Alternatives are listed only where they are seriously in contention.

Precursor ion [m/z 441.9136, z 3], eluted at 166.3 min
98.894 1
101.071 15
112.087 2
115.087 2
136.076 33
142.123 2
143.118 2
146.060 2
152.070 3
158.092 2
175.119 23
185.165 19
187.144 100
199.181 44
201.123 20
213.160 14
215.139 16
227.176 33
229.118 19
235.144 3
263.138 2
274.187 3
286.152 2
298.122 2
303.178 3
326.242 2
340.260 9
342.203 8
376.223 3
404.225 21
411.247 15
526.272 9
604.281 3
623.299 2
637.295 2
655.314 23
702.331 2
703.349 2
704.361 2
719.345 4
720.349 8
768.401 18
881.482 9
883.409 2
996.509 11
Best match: TLIDLLEDHVR
Probability: 99%
PTMs: none | Chemical formula: C58H98N16O19 | Matched intensity: 68% | Backbone bonds with an ion: 9 of 10 | Stretches of unproven order: T1-L2
Interpreted peaks: 112.09 (R-NH3 immonium), 158.09 (y1-NH3), 175.12 (y1), 187.14 (a2), 199.18 (LI-CO internal), 201.12 (ID-CO internal), 215.14 (b2), 227.18 (LI internal), 229.12 (ID internal), 274.19 (y2), 342.20 (LID internal), 411.25 (y3), 526.27 (y4), 655.31 (y5), 768.40 (y6), 881.48 (y7), 996.51 (y8)

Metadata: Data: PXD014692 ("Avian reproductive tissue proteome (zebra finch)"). The sample was sourced from Taeniopygia guttata. Sample conditions: run type: fraction series; extract: RIPA buffer protein extract, SDS-PAGE in-gel tryptic digest. Digestion was done with trypsin. Fragment spectra were generated by HCD and measured on Q Exactive.